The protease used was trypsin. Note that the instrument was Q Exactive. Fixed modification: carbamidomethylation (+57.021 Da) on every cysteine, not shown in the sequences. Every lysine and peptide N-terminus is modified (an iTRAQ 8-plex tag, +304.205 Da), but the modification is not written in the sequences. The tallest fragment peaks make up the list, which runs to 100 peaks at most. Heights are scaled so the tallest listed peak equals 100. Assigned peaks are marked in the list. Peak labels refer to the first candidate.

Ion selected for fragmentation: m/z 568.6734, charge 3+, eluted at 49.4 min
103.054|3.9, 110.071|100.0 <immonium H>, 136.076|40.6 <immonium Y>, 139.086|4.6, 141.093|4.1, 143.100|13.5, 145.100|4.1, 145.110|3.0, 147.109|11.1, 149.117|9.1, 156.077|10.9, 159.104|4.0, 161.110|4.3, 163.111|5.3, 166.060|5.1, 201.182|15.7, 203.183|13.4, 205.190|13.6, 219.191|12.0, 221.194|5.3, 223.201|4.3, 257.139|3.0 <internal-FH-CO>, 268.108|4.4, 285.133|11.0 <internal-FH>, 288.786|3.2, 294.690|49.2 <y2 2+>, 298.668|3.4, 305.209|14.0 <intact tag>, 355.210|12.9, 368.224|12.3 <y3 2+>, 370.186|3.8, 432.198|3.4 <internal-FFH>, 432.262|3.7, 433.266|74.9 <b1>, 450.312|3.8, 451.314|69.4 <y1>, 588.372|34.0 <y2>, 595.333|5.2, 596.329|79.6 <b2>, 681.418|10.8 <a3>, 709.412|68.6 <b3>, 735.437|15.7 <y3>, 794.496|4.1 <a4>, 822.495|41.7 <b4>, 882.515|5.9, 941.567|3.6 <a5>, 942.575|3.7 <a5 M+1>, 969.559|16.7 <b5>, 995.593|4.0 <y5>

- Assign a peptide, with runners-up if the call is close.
  QYLLFFHK - firm

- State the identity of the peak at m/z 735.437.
  At m/z 735.437: y3, corresponding to the last 3 residues (FHK), charge 1+.

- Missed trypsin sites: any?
  Zero.

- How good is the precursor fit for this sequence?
  Since the calculated m/z is 568.6746, the error works out to -2.1 ppm.